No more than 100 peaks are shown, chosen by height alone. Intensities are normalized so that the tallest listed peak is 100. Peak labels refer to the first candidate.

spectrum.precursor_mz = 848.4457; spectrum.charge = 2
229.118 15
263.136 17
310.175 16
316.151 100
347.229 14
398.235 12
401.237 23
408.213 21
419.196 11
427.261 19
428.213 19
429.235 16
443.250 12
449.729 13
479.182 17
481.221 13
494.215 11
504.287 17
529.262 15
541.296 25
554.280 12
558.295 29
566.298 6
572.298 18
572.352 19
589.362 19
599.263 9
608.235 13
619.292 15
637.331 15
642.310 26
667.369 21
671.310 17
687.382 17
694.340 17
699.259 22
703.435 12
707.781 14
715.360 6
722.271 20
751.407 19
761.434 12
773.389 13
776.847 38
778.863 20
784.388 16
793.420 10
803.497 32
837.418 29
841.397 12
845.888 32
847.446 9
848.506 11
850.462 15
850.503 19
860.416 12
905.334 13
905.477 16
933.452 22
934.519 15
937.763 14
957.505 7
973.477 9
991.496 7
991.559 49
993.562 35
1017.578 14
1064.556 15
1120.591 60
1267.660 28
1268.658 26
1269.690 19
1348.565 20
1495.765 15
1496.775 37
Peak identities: 347.23 -> y3 +LSK, 589.36 -> y5 +LE, 803.50 -> y7 +TL, 934.52 -> y8 +M, 991.56 -> y9 +G, 1120.59 -> y10 +E, 1267.66 -> y11 +F, 1495.77 -> y13 +DI, 316.15 -> b3 +TVD, 429.24 -> b4 +I, 558.30 -> b5-H2O, 401.24 -> a4, 443.25 -> int(LELS), 1268.66 -> y11 iso1
What it could be:
* TVDIFEGMTLLELSK [99%]
Modified residues: none
Elemental formula: C76H126N16O25S
Mass error: -1.9 ppm
Intensity explained: 30%
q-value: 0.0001
Order taken from the database: T1-V2, T9-L10, L11-E12, L13-K15

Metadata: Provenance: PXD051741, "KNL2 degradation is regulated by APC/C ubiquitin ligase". Taxonomy: Arabidopsis thaliana. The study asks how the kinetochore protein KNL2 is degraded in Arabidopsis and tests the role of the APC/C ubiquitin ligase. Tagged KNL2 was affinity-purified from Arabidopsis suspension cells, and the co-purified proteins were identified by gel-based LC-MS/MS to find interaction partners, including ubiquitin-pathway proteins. Sample details: extract: IgG bead affinity purification, in-gel tryptic digest. The enzyme used for digestion was trypsin. The spectra were recorded on maXis.